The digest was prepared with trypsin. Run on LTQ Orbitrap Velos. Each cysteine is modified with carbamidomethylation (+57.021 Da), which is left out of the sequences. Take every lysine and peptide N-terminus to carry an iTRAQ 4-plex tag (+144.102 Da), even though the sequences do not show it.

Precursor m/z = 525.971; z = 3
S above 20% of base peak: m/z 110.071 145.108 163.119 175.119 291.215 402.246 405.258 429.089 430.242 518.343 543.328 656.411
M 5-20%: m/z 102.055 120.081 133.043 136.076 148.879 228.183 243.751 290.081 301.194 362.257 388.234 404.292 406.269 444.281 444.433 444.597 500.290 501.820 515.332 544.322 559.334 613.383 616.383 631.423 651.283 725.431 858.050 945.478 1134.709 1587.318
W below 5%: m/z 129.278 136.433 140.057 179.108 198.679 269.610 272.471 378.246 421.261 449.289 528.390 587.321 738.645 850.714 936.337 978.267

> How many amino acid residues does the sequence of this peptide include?
It contains 11 residues.

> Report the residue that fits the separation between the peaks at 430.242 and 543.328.
Peak-to-peak difference 113.086; matches leucine or isoleucine (L/I), residue mass 113.084.

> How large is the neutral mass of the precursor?
The expression (m/z − 1.00728) × 3 evaluates to 1574.891 Da.

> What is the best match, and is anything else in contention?
DGIILCELINK
Estimated probability: 0.99

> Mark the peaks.
291.215 is y(1), 405.258 is y(2), 543.328 is b(4), 430.242 is b(3), 518.343 is y(3), 145.108 is cleaved tag, 656.411 is b(5), 402.246 is a(3), 133.043 is immonium C(cam), 388.234 is y(2)-NH3, 945.478 is b(7), 631.423 is y(4), 102.055 is immonium E, 500.290 is internal-IILC, 515.332 is a(4)